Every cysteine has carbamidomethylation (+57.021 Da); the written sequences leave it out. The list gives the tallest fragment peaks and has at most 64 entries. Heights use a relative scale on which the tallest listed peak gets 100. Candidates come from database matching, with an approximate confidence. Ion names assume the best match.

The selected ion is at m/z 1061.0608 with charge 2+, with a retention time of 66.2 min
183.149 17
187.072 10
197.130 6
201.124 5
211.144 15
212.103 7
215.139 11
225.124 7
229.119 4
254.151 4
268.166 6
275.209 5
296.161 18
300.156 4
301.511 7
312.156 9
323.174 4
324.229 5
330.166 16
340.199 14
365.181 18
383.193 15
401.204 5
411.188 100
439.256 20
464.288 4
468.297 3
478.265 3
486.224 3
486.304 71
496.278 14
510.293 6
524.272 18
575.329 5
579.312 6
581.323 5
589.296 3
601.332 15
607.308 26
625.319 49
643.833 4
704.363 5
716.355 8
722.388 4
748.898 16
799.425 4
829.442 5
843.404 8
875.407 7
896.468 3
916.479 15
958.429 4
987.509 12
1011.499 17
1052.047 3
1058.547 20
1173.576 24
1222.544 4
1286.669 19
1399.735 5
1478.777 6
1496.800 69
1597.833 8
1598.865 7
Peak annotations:
183.149	int. PL-CO
187.072	int. AD
197.130	a2
201.124	int. SI
211.144	int. PL
212.103	int. PN
215.139	int. LT
225.124	b2
229.119	int. DL
268.166	a3
275.209	y2
296.161	b3
300.156	int. LAD
312.156	int. DLT-H2O
324.229	int. PLL
330.166	int. DLT
340.199	int. PNK
383.193	a4
401.204	int. ADLT
411.188	b4
439.256	int. PLLD
486.304	y4
496.278	a5
510.293	int. PLLDA
524.272	b5
601.332	y5
607.308	b6-H2O
625.319	b6
643.833	y12++
704.363	b7-H2O
716.355	y6
748.898	y14++
799.425	y15++
829.442	y7
916.479	y8
987.509	y9
1052.047	prec-H2O++
1058.547	y10
1173.576	y11
1286.669	y12
1399.735	y13
1478.777	y14-H2O
1496.800	y14
1597.833	y15
Peptide candidates: {"(-17.03)-QLADLTPLLDAASIDDPNKK": "almost certain, 99%"}
PTMs: cyclisation to pyroglutamate on the N-terminus
Chemical formula: C93H153N23O33
Precursor mass error: +3.3 ppm
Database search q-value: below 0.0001
Precursor neutral mass: 2120.107 Da
Residues whose order the peaks leave open: Q1-L2, P17-N18

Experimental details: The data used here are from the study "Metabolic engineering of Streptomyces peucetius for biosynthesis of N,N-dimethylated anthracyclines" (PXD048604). The sample originates from Streptomyces peucetius subsp. caesius. Cleavage enzyme: trypsin. Spectra from Q Exactive HF, fragmentation method HCD.